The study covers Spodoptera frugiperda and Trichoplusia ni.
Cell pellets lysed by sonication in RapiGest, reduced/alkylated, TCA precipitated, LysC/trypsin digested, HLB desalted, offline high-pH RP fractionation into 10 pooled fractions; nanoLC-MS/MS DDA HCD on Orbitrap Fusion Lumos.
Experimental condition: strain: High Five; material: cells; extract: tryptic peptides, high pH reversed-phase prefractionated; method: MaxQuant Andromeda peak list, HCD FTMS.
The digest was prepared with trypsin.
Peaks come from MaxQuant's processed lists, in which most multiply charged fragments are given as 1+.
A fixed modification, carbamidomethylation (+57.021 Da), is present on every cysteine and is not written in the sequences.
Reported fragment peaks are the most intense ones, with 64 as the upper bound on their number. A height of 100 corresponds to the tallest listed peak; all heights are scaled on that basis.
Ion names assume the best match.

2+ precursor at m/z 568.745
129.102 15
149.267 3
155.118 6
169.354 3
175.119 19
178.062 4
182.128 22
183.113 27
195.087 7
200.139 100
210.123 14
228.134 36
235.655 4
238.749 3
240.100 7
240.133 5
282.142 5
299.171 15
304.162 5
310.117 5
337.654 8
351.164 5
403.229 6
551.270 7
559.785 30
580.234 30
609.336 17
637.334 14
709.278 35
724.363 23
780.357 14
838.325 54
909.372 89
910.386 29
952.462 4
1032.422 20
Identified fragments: {"y1 +R": 175.119, "y4 +MCN": 580.234, "y5 +E": 709.278, "y6 +E": 838.325, "y7 +A": 909.372, "b2 +NL": 228.134, "b3 +A": 299.171, "b2-H2O": 210.123, "b3-NH3": 282.142, "a2": 200.139}
Leading candidate: NLAEEMCNR [almost certain]
Modifications: only the fixed ones
Calculated mass: 1135.4750 Da
Explained intensity: 57%
Measured neutral mass: 1135.475 Da
Order taken from the database: N1-L2, M6-N8